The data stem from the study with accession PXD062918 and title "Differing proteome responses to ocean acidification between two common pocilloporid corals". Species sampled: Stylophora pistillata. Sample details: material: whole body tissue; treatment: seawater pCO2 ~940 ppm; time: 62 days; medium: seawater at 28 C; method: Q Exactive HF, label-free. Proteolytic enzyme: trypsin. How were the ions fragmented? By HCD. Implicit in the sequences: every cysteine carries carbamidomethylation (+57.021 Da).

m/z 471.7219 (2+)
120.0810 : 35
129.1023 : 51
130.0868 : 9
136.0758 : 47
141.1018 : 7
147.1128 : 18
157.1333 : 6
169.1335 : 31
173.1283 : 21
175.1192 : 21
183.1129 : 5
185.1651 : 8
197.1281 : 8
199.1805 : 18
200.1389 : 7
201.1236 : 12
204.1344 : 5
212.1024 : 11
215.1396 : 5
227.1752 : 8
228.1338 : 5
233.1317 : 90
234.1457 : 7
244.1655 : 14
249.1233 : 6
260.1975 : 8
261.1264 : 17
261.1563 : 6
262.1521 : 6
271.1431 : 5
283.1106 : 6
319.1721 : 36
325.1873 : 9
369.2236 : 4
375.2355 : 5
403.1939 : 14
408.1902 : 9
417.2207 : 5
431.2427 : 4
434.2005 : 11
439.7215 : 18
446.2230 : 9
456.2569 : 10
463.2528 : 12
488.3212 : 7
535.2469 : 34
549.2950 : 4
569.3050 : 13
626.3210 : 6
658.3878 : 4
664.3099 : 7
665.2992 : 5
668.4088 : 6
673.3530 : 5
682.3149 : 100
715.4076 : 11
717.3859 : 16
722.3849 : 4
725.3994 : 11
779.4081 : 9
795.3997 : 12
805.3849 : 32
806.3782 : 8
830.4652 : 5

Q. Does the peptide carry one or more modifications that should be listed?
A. Yes: oxidation on M1.

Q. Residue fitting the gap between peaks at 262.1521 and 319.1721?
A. A difference of 57.0200 is observed; it matches glycine (G), residue mass 57.0215.

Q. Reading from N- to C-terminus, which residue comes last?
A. R (arginine).

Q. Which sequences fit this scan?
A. M(ox)IFTDGSR
Est. probability: 99%
Alternatives: none

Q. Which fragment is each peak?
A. 120.0810 -> immonium F, 175.1192 -> y1, 197.1281 -> b2-CH4SO, 233.1317 -> a2, 249.1233 -> internal FT, 261.1264 -> b2, 262.1521 -> y2, 319.1721 -> y3, 434.2005 -> y4, 439.7215 -> p-CH4SO²⁺, 535.2469 -> y5, 664.3099 -> y6-H2O, 682.3149 -> y6, 795.3997 -> y7

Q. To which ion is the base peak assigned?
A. It is y6 at m/z 682.3149: the last 6 residues (FTDGSR), charge 1+.

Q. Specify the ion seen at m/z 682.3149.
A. The ion y6 accounts for m/z 682.3149: the last 6 residues (FTDGSR), charge 1+.

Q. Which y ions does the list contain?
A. y1, y2, y3, y4, y5, y6 and y7.

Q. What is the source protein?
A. phosphoglucomutase (alpha-D-glucose-1,6-bisphosphate-dependent) (PGM1, A0A2B4S1Y9), residues 505 to 512.